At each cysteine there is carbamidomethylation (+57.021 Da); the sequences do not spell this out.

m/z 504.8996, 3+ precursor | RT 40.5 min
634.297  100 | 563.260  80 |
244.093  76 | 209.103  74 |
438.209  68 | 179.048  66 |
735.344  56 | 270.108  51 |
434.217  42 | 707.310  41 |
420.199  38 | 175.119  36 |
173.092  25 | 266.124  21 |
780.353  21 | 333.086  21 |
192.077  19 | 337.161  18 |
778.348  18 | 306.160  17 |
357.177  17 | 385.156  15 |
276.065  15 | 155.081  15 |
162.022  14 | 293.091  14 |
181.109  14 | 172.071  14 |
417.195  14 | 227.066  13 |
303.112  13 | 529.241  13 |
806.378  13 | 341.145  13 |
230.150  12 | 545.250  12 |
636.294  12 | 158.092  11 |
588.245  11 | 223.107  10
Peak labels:
mz,ion
175.12,y1+
306.16,y2+
434.22,y3+
563.26,y4+
634.30,y5+
735.34,y6+
806.38,y7+
209.10,b2+
266.12,b3+
337.16,b4+
438.21,b5+
707.31,b8+
778.35,b9+
158.09,y1-NH3+
417.20,y3-NH3+
545.25,y4-H2O+
529.24,y10-H2O++
420.20,b5-H2O+
181.11,a2+
155.08,int. PG
173.09,int. AT
244.09,int. GDA
270.11,int. PGD
341.15,int. PGDA
Best hit: AHGATPGDATAEQMR, secure, 99%
PTMs: none | Precursor error: -1.1 ppm | Explained intensity: 75% | Bonds covered: 11 of 14 | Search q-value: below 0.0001 | From protein: Sulfite reductase, putative (SPO2634, Q5LQ62) | Protein's organism: Ruegeria pomeroyi | Order not fixed by the main ion series: A1-H2, P6-D8

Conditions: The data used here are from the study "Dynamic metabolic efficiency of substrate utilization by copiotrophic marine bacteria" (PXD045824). The study covers Alteromonas macleodii and Ruegeria pomeroyi DSS-3. The proteins underwent trypsin digestion. The spectra were recorded on Orbitrap Fusion.